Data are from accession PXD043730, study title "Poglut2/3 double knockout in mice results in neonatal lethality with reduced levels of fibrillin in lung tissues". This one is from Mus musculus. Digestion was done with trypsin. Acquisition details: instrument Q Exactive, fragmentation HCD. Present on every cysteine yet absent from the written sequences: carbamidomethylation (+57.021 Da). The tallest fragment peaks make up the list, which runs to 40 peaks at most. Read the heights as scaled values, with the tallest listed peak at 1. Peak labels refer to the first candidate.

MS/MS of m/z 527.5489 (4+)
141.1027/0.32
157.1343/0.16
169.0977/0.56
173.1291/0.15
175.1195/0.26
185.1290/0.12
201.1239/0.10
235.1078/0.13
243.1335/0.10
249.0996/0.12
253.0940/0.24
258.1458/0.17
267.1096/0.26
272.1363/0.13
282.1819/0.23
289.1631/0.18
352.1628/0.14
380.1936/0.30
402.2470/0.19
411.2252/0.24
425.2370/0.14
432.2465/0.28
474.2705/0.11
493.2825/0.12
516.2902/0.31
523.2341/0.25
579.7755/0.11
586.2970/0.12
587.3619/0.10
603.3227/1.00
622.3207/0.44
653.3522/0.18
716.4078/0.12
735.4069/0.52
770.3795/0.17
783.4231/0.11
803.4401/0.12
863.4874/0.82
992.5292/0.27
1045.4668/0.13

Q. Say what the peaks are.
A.
* 175.1195 = y1
* 249.0996 = b2-H2O
* 267.1096 = b2
* 282.1819 = internal PAI
* 380.1936 = b3
* 411.2252 = internal PAIE
* 425.2370 = y11³⁺
* 432.2465 = y7²⁺
* 493.2825 = b4
* 622.3207 = b5
* 653.3522 = y5
* 735.4069 = b6
* 863.4874 = y7
* 992.5292 = y8

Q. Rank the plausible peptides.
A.
  EHILELVPAIEPLNNHIR, 98%

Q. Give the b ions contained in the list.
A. b2, b3, b4, b5 and b6.

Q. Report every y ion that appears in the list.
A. y1, y5, y7, y8 and y11.